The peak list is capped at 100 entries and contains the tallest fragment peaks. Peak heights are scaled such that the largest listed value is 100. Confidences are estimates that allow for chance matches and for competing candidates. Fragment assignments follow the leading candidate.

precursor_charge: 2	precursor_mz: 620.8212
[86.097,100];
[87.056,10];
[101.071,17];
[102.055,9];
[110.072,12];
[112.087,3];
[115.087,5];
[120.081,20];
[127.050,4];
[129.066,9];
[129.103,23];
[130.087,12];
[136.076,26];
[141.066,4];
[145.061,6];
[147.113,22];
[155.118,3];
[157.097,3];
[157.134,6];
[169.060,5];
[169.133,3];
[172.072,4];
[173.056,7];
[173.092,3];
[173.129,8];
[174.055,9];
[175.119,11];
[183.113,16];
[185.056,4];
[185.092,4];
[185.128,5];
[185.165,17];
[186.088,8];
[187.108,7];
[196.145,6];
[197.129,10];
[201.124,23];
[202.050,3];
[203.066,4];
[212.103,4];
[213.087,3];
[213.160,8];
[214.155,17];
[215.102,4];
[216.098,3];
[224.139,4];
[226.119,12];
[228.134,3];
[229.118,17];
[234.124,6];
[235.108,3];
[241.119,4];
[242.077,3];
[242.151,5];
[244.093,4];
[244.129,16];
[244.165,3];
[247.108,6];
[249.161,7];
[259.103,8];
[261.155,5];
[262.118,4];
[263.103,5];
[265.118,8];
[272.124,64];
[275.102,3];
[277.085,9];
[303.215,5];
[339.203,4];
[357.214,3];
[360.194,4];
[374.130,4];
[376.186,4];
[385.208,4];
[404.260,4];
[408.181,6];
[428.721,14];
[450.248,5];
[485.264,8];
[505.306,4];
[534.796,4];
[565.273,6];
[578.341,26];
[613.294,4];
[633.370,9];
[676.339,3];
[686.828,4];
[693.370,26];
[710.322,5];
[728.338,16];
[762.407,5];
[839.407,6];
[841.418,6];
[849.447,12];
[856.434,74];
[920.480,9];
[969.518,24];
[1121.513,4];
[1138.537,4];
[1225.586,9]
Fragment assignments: 147.113 y1 | 303.215 y2 | 578.341 y4 | 693.370 y5 | 856.434 y6 | 428.721 y6 2+ | 969.518 y7 | 485.264 y7 2+ | 534.796 y8 2+ | 173.056 b2 | 272.124 b3 | 385.208 b4 | 129.103 y1-H2O | 130.087 y1-NH3 | 676.339 y5-NH3 | 839.407 y6-NH3 | 145.061 a2 | 244.129 a3 | 357.214 a4 | 185.165 int(VI-CO) | 187.108 int(DV-CO) | 213.160 int(VI) | 215.102 int(DV) | 216.098 int(DQ-CO) | 244.093 int(DQ) | 86.097 imm(L/I) | 101.071 imm(Q) | 112.087 imm(R-NH3) | 120.081 imm(F) | 136.076 imm(Y)
First choice: GDVIYDQFRK 0.99
Mods: none
Molecular formula: C56H85N15O17
Precursor error: +2.5 ppm
Bonds covered: 7 of 9
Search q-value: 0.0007
Protein: Valine--tRNA ligase (glp-4, Q9U1Q4)
Order taken from the database: G1-D2, Q7-F8

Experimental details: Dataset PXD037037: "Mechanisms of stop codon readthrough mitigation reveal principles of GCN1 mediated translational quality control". Organisms in this study: Caenorhabditis elegans and Homo sapiens. The study examines how metazoan cells clear proteins made by stop codon readthrough into the 3′UTR, involving the BAG6 chaperone complex and the ribosome collision sensor GCN1. Proteomics covers affinity pull-downs (GFP-Trap interactome and mRNA pull-down of a YFP reporter) from C. elegans and samples from human HEK293 cells. Peptides were produced with trypsin as the protease. Mass spectrometer Q Exactive HF, fragmentation HCD.